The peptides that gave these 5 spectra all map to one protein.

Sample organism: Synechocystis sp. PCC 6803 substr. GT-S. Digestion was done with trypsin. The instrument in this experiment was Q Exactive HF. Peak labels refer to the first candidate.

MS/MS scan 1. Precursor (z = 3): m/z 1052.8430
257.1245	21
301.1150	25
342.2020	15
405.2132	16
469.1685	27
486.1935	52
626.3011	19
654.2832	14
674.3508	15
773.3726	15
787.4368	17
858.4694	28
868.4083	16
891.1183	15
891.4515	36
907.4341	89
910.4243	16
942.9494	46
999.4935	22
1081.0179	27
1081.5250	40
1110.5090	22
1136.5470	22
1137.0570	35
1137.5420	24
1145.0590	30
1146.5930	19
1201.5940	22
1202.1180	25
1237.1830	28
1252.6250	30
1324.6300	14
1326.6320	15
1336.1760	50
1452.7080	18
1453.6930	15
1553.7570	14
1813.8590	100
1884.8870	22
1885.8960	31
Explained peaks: y5 (626.3011) | y6 +F (773.3726) | y7 +H (910.4243) | y9 +AE (1110.5090) | y11 +TL (1324.6300) | y13 +GA (1452.7080) | y14 +T (1553.7570) | y16 +PY (1813.8590) | y16^2 (907.4341) | y17 +A (1884.8870) | y17^2 (942.9494) | y18^2 +L (999.4935) | y19^2 +Y (1081.0179) | y20^2 +Q (1145.0590) | y21^2 +L (1201.5940) | y24^2 +PAT (1336.1760) | b3 +ANA (257.1245) | b5 +ND (486.1935) | b7 +PA (654.2832) | b9 +TL (868.4083) | y20-NH3^2 (1136.5470) | b5-NH3 (469.1685) | b13-NH3 (1326.6320) | int AND (301.1150) | int LQY (405.2132) | int PATLQY (674.3508) | y19^2 iso1 (1081.5250) | y20-NH3^2 iso1 (1137.0570) | y17 iso1 (1885.8960)
Rank 1: ANANDPATLQYLAPYTGATLAEHFMYQGK
Probability: 99%
Lower-ranked matches: none

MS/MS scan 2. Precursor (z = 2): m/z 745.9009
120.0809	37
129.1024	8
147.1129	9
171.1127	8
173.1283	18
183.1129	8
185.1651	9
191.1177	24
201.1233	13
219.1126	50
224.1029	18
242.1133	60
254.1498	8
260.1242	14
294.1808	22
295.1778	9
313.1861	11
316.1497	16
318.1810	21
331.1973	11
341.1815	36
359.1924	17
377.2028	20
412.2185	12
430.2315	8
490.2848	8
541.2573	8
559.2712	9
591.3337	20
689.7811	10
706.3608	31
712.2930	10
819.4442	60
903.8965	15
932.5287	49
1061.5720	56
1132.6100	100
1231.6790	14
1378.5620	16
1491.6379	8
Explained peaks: y1 +K (147.1129) | y3 +TE (377.2028) | y4 +L (490.2848) | y5 +T (591.3337) | y6 +D (706.3608) | y7 +I (819.4442) | y8 +I (932.5287) | y9 +Q(+0.98) (1061.5720) | y10 +A (1132.6100) | y11 +V (1231.6790) | b3 +AST (260.1242) | b4 +V (359.1924) | b5 +A (430.2315) | b6 +Q(+0.98) (559.2712) | y1-H2O (129.1024) | b3-H2O (242.1133) | b4-H2O (341.1815) | b5-H2O (412.2185) | b6-H2O (541.2573) | a4 (331.1973) | int VA (171.1127) | int TV-CO (173.1283) | int TV-H2O (183.1129) | int TV (201.1233)
Rank 1: ASTVAQ(+0.98)IIDTLTEK
Probability: 99%
Lower-ranked matches: none

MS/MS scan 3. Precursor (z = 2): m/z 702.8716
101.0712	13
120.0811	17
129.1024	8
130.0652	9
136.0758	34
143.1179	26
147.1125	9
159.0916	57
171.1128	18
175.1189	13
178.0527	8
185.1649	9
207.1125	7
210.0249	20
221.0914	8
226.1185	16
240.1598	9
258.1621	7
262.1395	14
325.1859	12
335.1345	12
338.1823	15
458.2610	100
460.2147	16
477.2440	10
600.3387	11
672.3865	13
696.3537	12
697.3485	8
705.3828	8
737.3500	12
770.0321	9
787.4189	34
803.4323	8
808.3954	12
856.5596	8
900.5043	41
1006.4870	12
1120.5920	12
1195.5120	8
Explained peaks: y1 +K (147.1125) | y2 +D (262.1395) | y4 +PV (458.2610) | y6 +TI (672.3865) | y7 +D (787.4189) | y8 +I (900.5043) | y10 +GY (1120.5920) | b2 +GL (171.1128) | y1-H2O (129.1024) | a2 (143.1179) | int GY (221.0914) | int NGY (335.1345) | imm Y (136.0758)
Rank 1: GLNGYIDTIPVDK
Probability: 99%
Lower-ranked matches: none

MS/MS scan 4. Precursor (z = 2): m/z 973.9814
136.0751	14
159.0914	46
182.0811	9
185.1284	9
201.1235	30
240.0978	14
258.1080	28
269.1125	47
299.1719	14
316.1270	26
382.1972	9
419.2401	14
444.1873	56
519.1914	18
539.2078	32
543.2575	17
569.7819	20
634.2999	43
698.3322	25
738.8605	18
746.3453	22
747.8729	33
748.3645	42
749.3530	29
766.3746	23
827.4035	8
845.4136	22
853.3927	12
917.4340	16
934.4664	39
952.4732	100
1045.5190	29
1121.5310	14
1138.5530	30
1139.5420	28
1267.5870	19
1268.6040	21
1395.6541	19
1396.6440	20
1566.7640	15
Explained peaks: y1 +Y (182.0811) | y2 +S (269.1125) | y3 +I (382.1972) | b7 (766.3746) | b9 +SV (952.4732) | b10 +W (1138.5530) | b11 +E (1267.5870) | b12 +Q (1395.6541) | b5-NH3 (539.2078) | b7-H2O (748.3645) | b7-NH3 (749.3530) | b9-H2O (934.4664) | b10-NH3 (1121.5310) | int AI (185.1284) | int LS (201.1235) | int EQ-H2O (240.0978) | int EQ (258.1080) | int QVA (299.1719) | int WE (316.1270) | int WEQ (444.1873) | int VWEQ (543.2575) | imm Y (136.0751) | imm W (159.0914)
Rank 1: QPENSPLSVWEQVAISY
Probability: 98%
Lower-ranked matches: none

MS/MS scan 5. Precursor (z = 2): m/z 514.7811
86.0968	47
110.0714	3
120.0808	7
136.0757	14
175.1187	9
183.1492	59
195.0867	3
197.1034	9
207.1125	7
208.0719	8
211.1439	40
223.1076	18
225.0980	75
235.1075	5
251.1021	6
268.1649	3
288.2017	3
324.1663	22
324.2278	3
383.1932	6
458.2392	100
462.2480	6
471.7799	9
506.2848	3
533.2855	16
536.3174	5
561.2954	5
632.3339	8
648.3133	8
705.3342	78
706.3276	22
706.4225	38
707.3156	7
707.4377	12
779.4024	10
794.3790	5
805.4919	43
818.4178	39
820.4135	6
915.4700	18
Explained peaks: y1 +R (175.1187) | y4 +MVG (462.2480) | y5 +A (533.2855) | y6 +D (648.3133) | y7 +G (705.3342) | y8 +I (818.4178) | y9 +P (915.4700) | y9^2 (458.2392) | b2 +IP (211.1439) | b3 +I (324.2278) | a2 (183.1492) | int PIG (268.1649) | int PIGD (383.1932) | imm L/I (86.0968)
Rank 1: IPIGDAMVGR
Probability: 99%
Lower-ranked matches: none

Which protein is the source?
ATP synthase subunit alpha (atpA, P27179).

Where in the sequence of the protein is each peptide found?
IPIGDAMVGR (98-107), ASTVAQIIDTLTEK (203-216), ANANDPATLQYLAPYTGATLAEHFMYQGK (227-255), QPENSPLSVWEQVAISY (423-439), GLNGYIDTIPVDK (441-453).

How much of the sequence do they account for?
Together they cover 83 out of 503 residues (17%).